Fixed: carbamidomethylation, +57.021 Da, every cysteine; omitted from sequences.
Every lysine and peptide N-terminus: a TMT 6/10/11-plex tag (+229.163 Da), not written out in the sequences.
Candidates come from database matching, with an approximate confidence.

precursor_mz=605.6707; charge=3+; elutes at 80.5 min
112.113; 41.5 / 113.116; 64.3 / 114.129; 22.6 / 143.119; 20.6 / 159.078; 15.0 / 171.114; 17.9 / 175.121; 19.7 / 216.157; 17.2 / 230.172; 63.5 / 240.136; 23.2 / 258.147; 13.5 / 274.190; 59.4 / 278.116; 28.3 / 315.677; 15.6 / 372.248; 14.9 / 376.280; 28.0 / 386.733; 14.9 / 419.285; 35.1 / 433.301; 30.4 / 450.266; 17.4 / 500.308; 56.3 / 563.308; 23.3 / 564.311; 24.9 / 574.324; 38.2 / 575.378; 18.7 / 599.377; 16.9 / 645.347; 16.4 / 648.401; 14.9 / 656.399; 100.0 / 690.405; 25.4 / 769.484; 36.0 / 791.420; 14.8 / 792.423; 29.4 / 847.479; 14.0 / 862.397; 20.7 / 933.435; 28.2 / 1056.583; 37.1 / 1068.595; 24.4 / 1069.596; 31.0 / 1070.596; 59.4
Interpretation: AAQVGILATENEDVR - confident
Modified residues: only the fixed ones | Precursor error: +9.1 ppm | Backbone bonds with an ion: 9 of 14 | Protein match: Hydroxylamine reductase (hcp, B8FWP2) | Measured neutral mass: 1813.990 Da | Residues the ladder does not order: A1-A2, T9-D13
Assignments: 175.121 = y1; 230.172 = intact tag; 274.190 = y2; 372.248 = b2; 500.308 = b3; 599.377 = b4; 656.399 = b5; 769.484 = b6; 862.397 = y7; 933.435 = y8

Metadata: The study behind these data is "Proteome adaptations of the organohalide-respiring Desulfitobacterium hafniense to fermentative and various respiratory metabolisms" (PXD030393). Sample: Desulfitobacterium hafniense DCB-2. Recorded for this sample: strain: DCB-2; material: cells; extract: OFF-Gel peptide fraction; fraction: 01. Enzyme used for proteolysis: trypsin. Spectra were recorded on Orbitrap Fusion Lumos using HCD fragmentation.